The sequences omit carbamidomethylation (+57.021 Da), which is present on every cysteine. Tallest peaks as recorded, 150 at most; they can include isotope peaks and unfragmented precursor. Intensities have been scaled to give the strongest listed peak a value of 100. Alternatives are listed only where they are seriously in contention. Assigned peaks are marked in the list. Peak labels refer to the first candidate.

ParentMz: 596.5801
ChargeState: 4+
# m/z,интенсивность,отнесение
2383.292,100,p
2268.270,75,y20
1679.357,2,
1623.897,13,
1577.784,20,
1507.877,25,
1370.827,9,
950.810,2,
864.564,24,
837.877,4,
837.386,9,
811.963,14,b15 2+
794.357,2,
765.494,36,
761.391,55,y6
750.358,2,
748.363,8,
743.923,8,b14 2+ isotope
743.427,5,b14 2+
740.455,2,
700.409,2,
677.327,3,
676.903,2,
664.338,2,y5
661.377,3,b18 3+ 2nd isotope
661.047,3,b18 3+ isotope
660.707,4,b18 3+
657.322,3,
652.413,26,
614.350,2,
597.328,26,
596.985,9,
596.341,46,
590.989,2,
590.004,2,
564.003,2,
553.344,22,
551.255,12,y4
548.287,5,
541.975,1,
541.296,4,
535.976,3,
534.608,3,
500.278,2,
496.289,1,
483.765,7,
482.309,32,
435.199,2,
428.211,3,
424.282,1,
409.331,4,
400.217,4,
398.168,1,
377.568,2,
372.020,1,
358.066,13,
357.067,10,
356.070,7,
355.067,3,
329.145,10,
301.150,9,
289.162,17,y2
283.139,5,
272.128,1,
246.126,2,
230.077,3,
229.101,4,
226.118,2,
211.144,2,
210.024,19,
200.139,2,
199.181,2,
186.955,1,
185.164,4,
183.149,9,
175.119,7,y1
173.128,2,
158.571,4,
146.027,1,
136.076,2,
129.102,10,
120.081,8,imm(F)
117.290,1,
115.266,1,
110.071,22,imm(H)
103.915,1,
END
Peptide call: DPSGRPLRLPPVLSHPIFDNR 0.90
Error: -0.3 ppm | Share of listed intensity explained: 39% | From protein: Transcription factor p65 (RELA, Q04206) | Protein positions: 167-187 | Species: Homo sapiens | Precursor neutral mass: 2382.291 Da | Stretches of unproven order: P2-S14

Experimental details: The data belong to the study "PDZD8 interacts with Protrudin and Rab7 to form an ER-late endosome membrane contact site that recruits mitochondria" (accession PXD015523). Organism(s): Homo sapiens. For digestion, trypsin was used. Instrument of acquisition: Q Exactive Plus. These are deconvoluted peaks, so an ion of higher charge, the precursor included, can appear at its 1+ m/z.